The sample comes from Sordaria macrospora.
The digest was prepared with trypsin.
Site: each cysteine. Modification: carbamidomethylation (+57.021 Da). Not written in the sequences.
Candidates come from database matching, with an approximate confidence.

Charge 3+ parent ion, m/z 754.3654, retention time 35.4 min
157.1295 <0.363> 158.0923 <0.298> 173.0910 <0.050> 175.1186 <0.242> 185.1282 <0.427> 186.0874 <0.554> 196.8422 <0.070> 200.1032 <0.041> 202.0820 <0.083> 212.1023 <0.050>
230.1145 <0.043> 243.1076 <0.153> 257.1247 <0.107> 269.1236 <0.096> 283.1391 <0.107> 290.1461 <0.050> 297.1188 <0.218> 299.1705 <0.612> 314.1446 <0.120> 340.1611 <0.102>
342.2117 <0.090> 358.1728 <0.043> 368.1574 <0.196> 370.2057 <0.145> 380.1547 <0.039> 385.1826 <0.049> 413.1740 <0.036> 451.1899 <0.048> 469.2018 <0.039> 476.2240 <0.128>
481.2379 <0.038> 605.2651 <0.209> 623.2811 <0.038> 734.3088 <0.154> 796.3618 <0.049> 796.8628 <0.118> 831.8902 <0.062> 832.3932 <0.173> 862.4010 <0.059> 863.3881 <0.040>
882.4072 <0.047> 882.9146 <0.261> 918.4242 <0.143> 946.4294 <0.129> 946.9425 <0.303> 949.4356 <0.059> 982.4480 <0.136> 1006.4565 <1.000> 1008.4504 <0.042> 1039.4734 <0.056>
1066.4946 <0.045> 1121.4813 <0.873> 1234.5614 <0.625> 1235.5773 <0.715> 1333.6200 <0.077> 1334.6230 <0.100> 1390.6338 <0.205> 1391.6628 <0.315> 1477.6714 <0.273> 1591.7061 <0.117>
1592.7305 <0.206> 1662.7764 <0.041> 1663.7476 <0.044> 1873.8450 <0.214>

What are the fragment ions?
- 175.1186: y1
- 290.1461: y2
- 476.2240: y3
- 605.2651: y4
- 734.3088: y5
- 862.4010: y6
- 949.4356: y7
- 1006.4565: y8
- 1121.4813: y9
- 1234.5614: y10
- 1333.6200: y11
- 1390.6338: y12
- 1477.6714: y13
- 1591.7061: y14
- 796.3618: y14²⁺
- 1662.7764: y15
- 831.8902: y15²⁺
- 882.4072: y16²⁺
- 946.4294: y18²⁺
- 185.1282: b2
- 299.1705: b3
- 370.2057: b4
- 158.0923: y1-NH3
- 1873.8450: y18-H2O
- 481.2379: b6-NH3
- 342.2117: a4
- 173.0910: AT internal
- 186.0874: AN internal
- 200.1032: AGA internal
- 202.0820: NS internal
- 212.1023: GAT-H2O internal
- 230.1145: GAT internal
- 243.1076: NAG internal
- 257.1247: ANA internal
- 314.1446: ANAG internal
- 358.1728: ATAN internal
- 1334.6230: y11 iso1

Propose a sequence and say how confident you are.
IANAGATANSGVIDGSKEEWDR
Estimated confidence: very high, 99%

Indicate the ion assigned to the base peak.
Identity of m/z 1006.4565: y8 - the last 8 residues (GSKEEWDR), charge 1+.

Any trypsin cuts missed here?
n = 1; after K17.

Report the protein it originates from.
L-xylulose reductase (SMACR_05842, A0A8S8ZL83), residues 109 to 130.

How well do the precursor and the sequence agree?
Calculation gives m/z 754.3646, hence an error of +1.0 ppm.